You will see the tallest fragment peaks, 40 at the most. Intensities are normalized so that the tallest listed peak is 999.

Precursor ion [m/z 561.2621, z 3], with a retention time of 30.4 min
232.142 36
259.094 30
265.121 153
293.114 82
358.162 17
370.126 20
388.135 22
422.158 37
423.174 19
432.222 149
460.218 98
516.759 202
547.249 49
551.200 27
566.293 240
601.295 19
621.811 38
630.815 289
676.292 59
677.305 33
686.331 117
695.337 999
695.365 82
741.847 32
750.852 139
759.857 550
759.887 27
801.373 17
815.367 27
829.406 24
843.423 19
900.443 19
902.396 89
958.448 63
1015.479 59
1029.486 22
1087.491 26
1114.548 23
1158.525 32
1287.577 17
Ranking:
1. YEEEVLSREDAEGR (very high)
Elemental formula: C69H108N20O29; Calculated monoisotopic mass: 1680.7591 Da; Explained intensity: 89%; Bond coverage: 10 of 13; Stretches of unproven order: S7-R8, A11-E12, G13-R14
Peak annotations: 232.14 y2, 432.22 y4, 547.25 y5, 676.29 y6, 460.22 y8++, 516.76 y9++, 566.29 y10++, 630.82 y11++, 695.34 y12++, 759.86 y13++, 293.11 b2, 422.16 b3, 551.20 b4, 815.37 y7-NH3, 902.40 y8-NH3, 1015.48 y9-NH3, 1114.55 y10-NH3, 621.81 y11-H2O++, 686.33 y12-H2O++, 750.85 y13-H2O++, 265.12 a2, 259.09 int. EE, 358.16 int. EEV, 370.13 int. EEE-H2O, 388.14 int. EEE

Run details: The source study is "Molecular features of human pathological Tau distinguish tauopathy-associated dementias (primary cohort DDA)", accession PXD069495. Material from Homo sapiens was analysed. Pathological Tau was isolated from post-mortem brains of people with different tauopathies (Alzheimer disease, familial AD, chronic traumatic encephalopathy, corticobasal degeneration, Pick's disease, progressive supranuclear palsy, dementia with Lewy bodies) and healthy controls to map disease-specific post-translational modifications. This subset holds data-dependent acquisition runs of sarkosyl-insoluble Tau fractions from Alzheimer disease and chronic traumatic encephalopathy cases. Sample details: material: cerebral cortex; clinical group: Alzheimer disease; extract: sarkosyl-insoluble fraction. Proteolysis was carried out with trypsin. Run on timsTOF Pro.